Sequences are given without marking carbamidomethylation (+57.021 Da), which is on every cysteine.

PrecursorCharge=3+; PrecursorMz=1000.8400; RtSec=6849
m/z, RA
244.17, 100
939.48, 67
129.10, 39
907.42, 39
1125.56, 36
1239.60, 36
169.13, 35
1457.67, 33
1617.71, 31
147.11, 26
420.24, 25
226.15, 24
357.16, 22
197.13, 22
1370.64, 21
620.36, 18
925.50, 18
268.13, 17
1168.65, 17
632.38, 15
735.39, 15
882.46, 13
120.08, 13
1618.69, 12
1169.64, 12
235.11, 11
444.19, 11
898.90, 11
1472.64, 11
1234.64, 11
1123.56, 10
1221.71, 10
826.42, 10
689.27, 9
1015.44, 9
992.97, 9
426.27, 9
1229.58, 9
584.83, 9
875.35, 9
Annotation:
244.17  y2
129.10  y1-H2O
147.11  y1
226.15  y2-H2O
925.50  y9-H2O
1168.65  y11
120.08  F immonium
235.11  b2
426.27  internal PSLK
1229.58  b23^2+
584.83  y11^2+
Best candidate: FSMPSLKGEGPELDVNMPKADVDISVPK
Confidence: 60%
Neutral mass: 2999.498 Da
Probable co-eluting peptide: TSPVCSMNWGFDSISSVK, 2+, precursor 1001.45. Ions: y4 420.24, y6 620.36, y7 735.39, y8 882.46, y9 939.48, y10 1125.56, y11 1239.60, y12 1370.64, y13 1457.67, y14 1617.71

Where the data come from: The sample analysed here came from Mus musculus. The proteins underwent trypsin digestion. The instrument was Orbitrap Exploris 480, and the fragmentation method was HCD.